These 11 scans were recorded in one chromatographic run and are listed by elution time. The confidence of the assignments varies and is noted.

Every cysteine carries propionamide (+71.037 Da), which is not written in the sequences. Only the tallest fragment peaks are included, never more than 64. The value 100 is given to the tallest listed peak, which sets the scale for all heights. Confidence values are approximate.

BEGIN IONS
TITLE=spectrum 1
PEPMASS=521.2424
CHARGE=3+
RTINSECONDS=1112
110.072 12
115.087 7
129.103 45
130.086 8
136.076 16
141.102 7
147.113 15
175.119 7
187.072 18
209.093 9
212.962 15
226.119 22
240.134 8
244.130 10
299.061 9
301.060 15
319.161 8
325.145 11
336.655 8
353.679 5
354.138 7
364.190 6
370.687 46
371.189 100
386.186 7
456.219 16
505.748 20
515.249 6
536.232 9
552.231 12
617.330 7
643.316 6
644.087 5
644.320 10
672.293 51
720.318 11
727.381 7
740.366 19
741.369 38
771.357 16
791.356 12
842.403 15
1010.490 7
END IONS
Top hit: unassigned

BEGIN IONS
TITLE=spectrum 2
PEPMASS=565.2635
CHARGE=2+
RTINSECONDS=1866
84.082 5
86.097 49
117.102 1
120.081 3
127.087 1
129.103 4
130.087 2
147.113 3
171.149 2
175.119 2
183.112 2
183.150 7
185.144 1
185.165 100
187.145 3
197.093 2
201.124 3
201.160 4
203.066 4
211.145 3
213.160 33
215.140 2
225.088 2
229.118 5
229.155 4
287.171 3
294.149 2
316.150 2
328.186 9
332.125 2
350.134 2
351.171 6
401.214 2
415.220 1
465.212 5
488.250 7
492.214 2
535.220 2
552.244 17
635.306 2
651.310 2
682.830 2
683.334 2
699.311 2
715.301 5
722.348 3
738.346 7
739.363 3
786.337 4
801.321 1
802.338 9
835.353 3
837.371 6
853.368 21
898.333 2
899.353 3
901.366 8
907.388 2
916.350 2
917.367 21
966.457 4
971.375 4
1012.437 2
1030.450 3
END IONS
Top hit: VLDSFSNGM(diox)K - fairly high
Modified residues: dioxidation on M9
Backbone bonds with an ion: 5 of 9
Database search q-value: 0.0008
Fragment annotation:
- 84.08: imm K-NH3
- 86.10: imm L/I
- 120.08: imm F
- 129.10: y1-H2O
- 130.09: y1-NH3
- 147.11: y1
- 185.17: a2
- 201.12: internal LD-CO
- 203.07: internal DS
- 213.16: b2
- 229.12: internal LD
- 316.15: internal LDS
- 328.19: b3
- 350.13: y3-NH3
- 415.22: b4
- 715.30: y6
- 802.34: y7
- 899.35: y8-H2O
- 917.37: y8
- 1012.44: y9-H2O
- 1030.45: y9

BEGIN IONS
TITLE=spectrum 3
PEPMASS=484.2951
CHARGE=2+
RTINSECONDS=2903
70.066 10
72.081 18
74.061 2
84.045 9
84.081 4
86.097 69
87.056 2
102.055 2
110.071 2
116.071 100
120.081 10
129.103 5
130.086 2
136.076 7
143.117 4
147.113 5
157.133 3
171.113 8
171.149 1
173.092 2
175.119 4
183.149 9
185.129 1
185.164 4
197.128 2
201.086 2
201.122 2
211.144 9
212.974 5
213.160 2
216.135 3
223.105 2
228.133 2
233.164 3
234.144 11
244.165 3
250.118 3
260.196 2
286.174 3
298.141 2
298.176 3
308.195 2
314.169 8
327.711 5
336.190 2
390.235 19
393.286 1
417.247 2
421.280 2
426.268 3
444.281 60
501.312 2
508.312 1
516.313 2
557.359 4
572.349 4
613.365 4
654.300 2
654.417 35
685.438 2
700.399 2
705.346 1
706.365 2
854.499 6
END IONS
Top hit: LGE(me)PIPISK - fairly high
Modified residues: methylation on E3
Backbone bonds with an ion: 7 of 8
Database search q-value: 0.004
Fragment annotation:
- 70.07: imm P
- 84.08: imm K-NH3
- 86.10: imm L/I
- 129.10: y1-H2O
- 130.09: y1-NH3
- 143.12: a2
- 147.11: y1
- 171.11: b2
- 173.09: internal GE(me)-CO
- 183.15: internal PI-CO
- 201.09: internal GE(me)
- 201.12: internal IS
- 211.14: internal PI
- 216.14: y2-H2O
- 234.14: y2
- 286.17: a3
- 298.14: internal GE(me)P
- 298.18: internal PIS
- 308.20: internal PIP
- 314.17: b3
- 327.71: y6++
- 390.24: y7-H2O++
- 421.28: internal PIPI
- 426.27: y4-H2O
- 444.28: y4
- 508.31: internal PIPIS
- 557.36: y5
- 654.42: y6
- 854.50: y8

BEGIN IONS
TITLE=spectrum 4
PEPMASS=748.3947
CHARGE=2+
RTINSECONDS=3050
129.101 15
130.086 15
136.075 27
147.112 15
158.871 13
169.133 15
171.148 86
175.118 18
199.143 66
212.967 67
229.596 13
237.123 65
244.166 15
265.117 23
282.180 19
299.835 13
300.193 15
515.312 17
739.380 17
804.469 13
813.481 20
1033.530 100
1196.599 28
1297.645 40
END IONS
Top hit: VVTYGM(diox)ANLLTGPK - fairly high
Modified residues: dioxidation on M6
Backbone bonds with an ion: 7 of 13
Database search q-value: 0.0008
Fragment annotation:
- 129.10: y1-H2O
- 130.09: y1-NH3
- 136.08: imm Y
- 147.11: y1
- 171.15: a2
- 199.14: b2
- 237.12: internal TY-CO
- 244.17: y2
- 265.12: internal TY
- 282.18: b3-H2O
- 300.19: b3
- 515.31: y5
- 739.38: p-H2O++
- 813.48: y8
- 1033.53: y10
- 1196.60: y11
- 1297.65: y12

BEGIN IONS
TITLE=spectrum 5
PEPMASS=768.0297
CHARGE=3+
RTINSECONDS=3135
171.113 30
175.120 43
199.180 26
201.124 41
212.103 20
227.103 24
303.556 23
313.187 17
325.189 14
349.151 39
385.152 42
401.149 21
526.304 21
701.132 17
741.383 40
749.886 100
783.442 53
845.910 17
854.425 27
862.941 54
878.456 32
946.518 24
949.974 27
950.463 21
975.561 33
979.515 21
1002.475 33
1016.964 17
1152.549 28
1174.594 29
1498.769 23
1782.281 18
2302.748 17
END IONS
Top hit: EVCCPEPNLNNYGSITLHR picked at isotope +1 - fairly high
Modified residues: only the fixed ones
Backbone bonds with an ion: 8 of 18
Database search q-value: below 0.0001
Fragment annotation:
- 175.12: y1
- 201.12: a2
- 212.10: internal PN
- 227.10: internal PE
- 325.19: internal PNL
- 385.15: b3-H2O
- 401.15: internal CPE
- 526.30: y4
- 741.38: y13-NH3++
- 749.89: y13++
- 783.44: y7
- 854.43: y15-NH3++
- 862.94: y15++
- 946.52: y8
- 949.97: y16++
- 1174.59: y10
- 1498.77: y13

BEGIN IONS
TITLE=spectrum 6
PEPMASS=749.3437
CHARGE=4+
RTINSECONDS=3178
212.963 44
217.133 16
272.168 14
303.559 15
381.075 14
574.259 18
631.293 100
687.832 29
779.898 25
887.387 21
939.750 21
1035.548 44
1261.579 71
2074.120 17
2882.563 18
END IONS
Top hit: not identified

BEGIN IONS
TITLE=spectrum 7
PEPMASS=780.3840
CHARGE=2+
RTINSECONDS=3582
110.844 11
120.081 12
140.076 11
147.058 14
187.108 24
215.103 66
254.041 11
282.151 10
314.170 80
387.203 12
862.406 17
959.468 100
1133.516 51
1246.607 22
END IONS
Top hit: not identified

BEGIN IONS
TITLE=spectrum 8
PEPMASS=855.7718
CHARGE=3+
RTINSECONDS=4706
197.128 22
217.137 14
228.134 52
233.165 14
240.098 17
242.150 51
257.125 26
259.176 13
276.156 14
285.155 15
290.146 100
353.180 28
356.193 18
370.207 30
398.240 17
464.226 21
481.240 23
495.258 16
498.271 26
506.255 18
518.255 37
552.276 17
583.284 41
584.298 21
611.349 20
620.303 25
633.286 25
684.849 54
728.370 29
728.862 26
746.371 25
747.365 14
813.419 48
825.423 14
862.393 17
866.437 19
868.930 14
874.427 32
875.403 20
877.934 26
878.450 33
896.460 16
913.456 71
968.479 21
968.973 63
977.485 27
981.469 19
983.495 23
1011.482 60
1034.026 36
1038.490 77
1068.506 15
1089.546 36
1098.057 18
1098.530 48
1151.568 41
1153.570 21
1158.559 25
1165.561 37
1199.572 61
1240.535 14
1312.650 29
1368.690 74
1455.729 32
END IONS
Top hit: AAVQQLQAEGLSPLFHQLDIDDR picked at isotope +1 - fairly high
Modified residues: none
Backbone bonds with an ion: 16 of 22
Fragment annotation:
- 228.13: internal VQ
- 242.15: b3
- 257.13: internal QQ
- 290.15: y2
- 353.18: b4-NH3
- 356.19: internal VQQ
- 370.21: b4
- 481.24: b5-NH3
- 498.27: b5
- 506.26: y8++
- 518.26: y4
- 611.35: b6
- 633.29: y5
- 684.85: y11++
- 728.37: y12++
- 746.37: y6
- 813.42: y14++
- 868.93: y15-H2O++
- 874.43: y7
- 877.93: y15++
- 913.46: y16++
- 968.48: y17-H2O++
- 968.97: y17-NH3++
- 977.49: y17++
- 1011.48: y8
- 1034.03: y18++
- 1089.55: y19-NH3++
- 1098.06: y19++
- 1153.57: y20-NH3++
- 1158.56: y9
- 1368.69: y11
- 1455.73: y12

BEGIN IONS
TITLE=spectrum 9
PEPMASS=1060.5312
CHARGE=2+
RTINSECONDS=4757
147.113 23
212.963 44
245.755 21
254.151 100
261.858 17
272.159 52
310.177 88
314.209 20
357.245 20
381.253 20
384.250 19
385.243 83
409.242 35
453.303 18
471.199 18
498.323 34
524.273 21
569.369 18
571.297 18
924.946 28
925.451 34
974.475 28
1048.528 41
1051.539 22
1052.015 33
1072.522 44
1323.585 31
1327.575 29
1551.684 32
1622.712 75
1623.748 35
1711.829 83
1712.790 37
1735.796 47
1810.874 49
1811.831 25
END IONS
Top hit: ATVLLADINDFSTVNDVYK plus a sodium ion in place of a proton (+21.982 Da), site not determined - fairly high
Fragment annotation:
- 147.11: y1
- 254.15: b3-H2O
- 272.16: b3
- 310.18: y2
- 357.25: a4
- 385.24: b4
- 409.24: y3
- 498.32: b5
- 524.27: y4
- 569.37: b6
- 924.95: y16++
- 925.45: y8
- 974.48: y17++
- 1048.53: b10
- 1051.54: p-H2O++
- 1052.02: p-NH3++
- 1072.52: y9
- 1323.59: y11
- 1551.68: y13
- 1622.71: y14
- 1711.83: b16
- 1735.80: y15
- 1810.87: b17

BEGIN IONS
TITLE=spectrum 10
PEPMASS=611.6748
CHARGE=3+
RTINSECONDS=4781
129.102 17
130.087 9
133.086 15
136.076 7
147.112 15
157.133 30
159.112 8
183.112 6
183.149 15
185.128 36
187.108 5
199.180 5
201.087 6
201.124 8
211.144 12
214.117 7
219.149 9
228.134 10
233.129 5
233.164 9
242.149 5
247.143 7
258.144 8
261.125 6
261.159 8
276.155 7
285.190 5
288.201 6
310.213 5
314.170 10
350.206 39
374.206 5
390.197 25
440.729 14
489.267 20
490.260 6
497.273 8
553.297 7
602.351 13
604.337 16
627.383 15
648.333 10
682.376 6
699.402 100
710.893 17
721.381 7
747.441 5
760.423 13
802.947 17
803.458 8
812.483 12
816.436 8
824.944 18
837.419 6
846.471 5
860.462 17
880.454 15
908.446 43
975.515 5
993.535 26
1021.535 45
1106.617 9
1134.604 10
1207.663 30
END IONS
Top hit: unidentified

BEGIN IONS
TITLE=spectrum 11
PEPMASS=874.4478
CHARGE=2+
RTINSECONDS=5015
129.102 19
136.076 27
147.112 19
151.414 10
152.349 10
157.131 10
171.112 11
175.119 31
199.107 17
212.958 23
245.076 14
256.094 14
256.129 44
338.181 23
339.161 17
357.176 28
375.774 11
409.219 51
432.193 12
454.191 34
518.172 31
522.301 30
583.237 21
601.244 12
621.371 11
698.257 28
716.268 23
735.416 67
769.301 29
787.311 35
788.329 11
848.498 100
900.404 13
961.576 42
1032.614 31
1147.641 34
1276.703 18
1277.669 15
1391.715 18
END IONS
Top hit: (fo)-GLGTDEDAIINVLAYR - fairly high
Modified residues: formylation on the N-terminus
Backbone bonds with an ion: 14 of 15
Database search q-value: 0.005
Fragment annotation:
- 136.08: imm Y
- 171.11: a2
- 175.12: y1
- 199.11: b2
- 245.08: internal DE
- 256.13: b3
- 338.18: y2
- 339.16: b4-H2O
- 357.18: b4
- 409.22: y3
- 454.19: b5-H2O
- 522.30: y4
- 583.24: b6-H2O
- 601.24: b6
- 621.37: y5
- 698.26: b7-H2O
- 716.27: b7
- 735.42: y6
- 769.30: b8-H2O
- 787.31: b8
- 848.50: y7
- 900.40: b9
- 961.58: y8
- 1032.61: y9
- 1147.64: y10
- 1276.70: y11
- 1391.72: y12

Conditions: Derived from Bos taurus. Recorded for this sample: strain: German Holstein; material: kidney cortex and medulla; medium: total mixed ration, 15% crude protein. Digestion protease: trypsin. Spectra were acquired on Q Exactive HF.